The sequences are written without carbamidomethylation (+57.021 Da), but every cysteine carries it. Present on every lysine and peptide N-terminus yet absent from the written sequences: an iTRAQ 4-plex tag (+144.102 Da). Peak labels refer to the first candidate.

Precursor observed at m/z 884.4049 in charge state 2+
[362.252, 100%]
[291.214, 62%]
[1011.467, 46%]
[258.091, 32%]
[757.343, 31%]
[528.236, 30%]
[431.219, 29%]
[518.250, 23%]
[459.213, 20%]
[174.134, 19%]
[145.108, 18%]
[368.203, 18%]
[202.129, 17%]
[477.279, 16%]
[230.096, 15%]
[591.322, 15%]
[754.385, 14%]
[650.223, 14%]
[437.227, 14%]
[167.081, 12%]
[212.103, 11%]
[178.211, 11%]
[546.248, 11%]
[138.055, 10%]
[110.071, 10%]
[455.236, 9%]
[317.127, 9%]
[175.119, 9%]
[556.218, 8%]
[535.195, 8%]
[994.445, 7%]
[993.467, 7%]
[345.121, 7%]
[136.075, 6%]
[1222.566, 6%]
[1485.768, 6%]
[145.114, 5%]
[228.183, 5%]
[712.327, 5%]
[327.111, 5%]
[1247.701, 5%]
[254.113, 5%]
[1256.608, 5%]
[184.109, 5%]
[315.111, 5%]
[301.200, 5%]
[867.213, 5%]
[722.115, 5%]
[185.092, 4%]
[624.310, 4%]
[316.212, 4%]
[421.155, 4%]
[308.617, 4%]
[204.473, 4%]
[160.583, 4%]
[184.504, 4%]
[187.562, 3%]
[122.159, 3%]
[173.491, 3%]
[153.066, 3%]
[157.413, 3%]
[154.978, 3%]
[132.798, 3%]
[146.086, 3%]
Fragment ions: 291.214 = y(1) +K | 362.252 = y(2) +A | 477.279 = y(3) +D | 591.322 = y(4) +N | 754.385 = y(5) +Y | 1011.467 = y(7) +PC | 1222.566 = y(9) +PN | 202.129 = b(1) +G | 459.213 = b(3) +PC | 546.248 = b(4) +S | 757.343 = b(6) +PN | 993.467 = y(7)-H2O | 994.445 = y(7)-NH3 | 528.236 = b(4)-H2O | 174.134 = a(1) | 431.219 = a(3) | 518.250 = a(4) | 167.081 = internal SP-H2O | 184.109 = internal PN-CO | 185.092 = internal SP | 212.103 = internal PN | 230.096 = internal PC-CO | 258.091 = internal PC | 327.111 = internal PCS-H2O | 345.121 = internal PCS | 421.155 = internal PCY | 535.195 = internal NPCY | 556.218 = internal PCSPN | 650.223 = internal PCYND | 136.075 = Y immonium | 145.108 = tag ion
Sequences that fit:
1) GPCSPNPCYNDAK (secure)
Modifications: only the fixed ones
Chemical formula: C68[13C]6H114N20[15N]2O24S2
Mass error: -0.4 ppm
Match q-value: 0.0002
Measured neutral mass: 1766.795 Da

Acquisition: The origin of the sample is Mus musculus. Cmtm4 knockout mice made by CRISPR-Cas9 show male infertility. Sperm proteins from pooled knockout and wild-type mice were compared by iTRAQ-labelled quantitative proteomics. Conditions of this sample: material: sperm; itraq mix: Cmtm4 knockout and wild type. Proteins were cut into peptides with trypsin. Acquisition instrument: Q Exactive.